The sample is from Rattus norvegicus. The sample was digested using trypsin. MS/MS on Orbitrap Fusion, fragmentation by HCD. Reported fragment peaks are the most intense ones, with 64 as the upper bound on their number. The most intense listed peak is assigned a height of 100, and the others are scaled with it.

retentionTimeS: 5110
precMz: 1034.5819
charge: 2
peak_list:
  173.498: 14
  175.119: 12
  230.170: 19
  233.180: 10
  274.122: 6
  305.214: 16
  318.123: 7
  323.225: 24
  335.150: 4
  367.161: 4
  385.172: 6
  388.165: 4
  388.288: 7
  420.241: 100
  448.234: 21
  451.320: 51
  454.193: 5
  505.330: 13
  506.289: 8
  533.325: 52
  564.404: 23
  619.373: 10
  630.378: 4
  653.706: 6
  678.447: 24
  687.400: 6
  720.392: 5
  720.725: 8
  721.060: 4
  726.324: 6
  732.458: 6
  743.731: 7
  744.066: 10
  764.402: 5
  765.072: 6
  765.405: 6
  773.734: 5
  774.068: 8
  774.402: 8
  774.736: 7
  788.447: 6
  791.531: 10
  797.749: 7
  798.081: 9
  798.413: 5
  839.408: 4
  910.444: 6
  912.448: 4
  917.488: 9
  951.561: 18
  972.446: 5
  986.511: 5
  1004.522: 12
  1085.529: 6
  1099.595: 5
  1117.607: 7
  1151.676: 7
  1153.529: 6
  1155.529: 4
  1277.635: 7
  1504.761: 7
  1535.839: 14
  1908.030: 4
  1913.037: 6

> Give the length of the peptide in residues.
13 residues in total.

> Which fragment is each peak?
[(274.122, "IC[Carbamidomethyl] internal"), (305.214, "whole tag"), (385.172, "PGTE internal"), (388.165, "C[Carbamidomethyl]LN internal"), (420.241, "b1"), (451.320, "y1"), (505.330, "a2"), (533.325, "b2"), (564.404, "y2"), (630.378, "b3"), (678.447, "y3"), (687.400, "b4"), (788.447, "b5"), (791.531, "y4"), (917.488, "b6"), (951.561, "y5"), (986.511, "b7-18"), (1004.522, "b7"), (1099.595, "b8-18"), (1117.607, "b8"), (1151.676, "y7"), (1277.635, "b9"), (1504.761, "b11"), (1535.839, "y11")]

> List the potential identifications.
1) [TMTpro]-DLPGTESIC[Carbamidomethyl]LNIK[TMTpro] | secure, 99%

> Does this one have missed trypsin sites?
There are none.

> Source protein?
PNMA family member 8B (Pnma8b, D3ZQN3), residues 266 to 278.

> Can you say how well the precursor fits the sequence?
m/z calculated: 1034.5838. Resulting error: -1.9 ppm.